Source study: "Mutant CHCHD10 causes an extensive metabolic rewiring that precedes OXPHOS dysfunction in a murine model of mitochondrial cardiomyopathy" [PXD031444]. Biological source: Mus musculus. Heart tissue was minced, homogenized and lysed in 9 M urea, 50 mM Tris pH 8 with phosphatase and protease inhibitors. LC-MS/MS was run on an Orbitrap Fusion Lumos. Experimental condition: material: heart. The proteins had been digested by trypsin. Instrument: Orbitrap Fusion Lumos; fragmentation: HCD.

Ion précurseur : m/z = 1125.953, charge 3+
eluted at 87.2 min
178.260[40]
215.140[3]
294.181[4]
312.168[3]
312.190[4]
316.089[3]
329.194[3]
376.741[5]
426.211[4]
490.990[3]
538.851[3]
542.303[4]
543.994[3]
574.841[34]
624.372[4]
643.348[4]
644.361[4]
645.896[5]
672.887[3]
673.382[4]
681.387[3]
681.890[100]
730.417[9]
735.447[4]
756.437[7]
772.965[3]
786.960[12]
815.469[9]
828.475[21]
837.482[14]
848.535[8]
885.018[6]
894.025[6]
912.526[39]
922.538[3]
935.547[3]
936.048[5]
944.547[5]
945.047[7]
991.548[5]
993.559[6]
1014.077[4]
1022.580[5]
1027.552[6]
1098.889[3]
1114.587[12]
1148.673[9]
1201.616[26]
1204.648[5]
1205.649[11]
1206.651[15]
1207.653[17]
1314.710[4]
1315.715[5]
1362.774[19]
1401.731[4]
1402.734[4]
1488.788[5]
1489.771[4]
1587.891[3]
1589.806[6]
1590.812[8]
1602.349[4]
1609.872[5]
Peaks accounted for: 329.194 is y3 +GPR | 542.303 is y5 +VN | 643.348 is y6 +T | 756.437 is y7 +L | 912.526 is y9 +GV | 1027.552 is y10 +D | 1114.587 is y11 +S | 1201.616 is y12 +S | 1314.710 is y13 +L | 1401.731 is y14 +S | 1589.806 is y16 +TS | 376.741 is b3^2+ +[TMTpro]-KYR | 1148.673 is b7 | 574.841 is b7^2+ | 624.372 is b8^2+ +V | 1362.774 is b9 +D | 681.890 is b9^2+ | 730.417 is b10^2+ +P | 786.960 is b11^2+ +L | 837.482 is b12^2+ +T | 894.025 is b13^2+ +I | 944.547 is b14^2+ +T | 312.168 is y3-NH3 | 426.211 is y4-NH3 | 735.447 is b3-NH3 | 848.535 is b4-NH3 | 672.887 is b9-H2O^2+ | 673.382 is b9-NH3^2+ | 828.475 is b12-H2O^2+ | 885.018 is b13-H2O^2+ | 935.547 is b14-H2O^2+ | 1022.580 is b16-H2O^2+ | 215.140 is internal-LT | 294.181 is internal-PLT-H2O | 312.190 is internal-PLT | 936.048 is b14-H2O^2+ iso1 | 945.047 is b14^2+ iso1 | 1315.715 is y13 iso1 | 1402.734 is y14 iso1 | 1590.812 is y16 iso1
First choice: [TMTpro]-KYRIPADVDPLTITSSLSSDGVLTVNGPR (confidence 98%)
Modifications: a TMTpro tag on the N-terminus | Calculated mass: 3374.8370 Da | Explained intensity: 72% | Source protein: Alpha-crystallin B chain (Cryab, P23927) | Protein positions: 121-149 | Organism: Mus musculus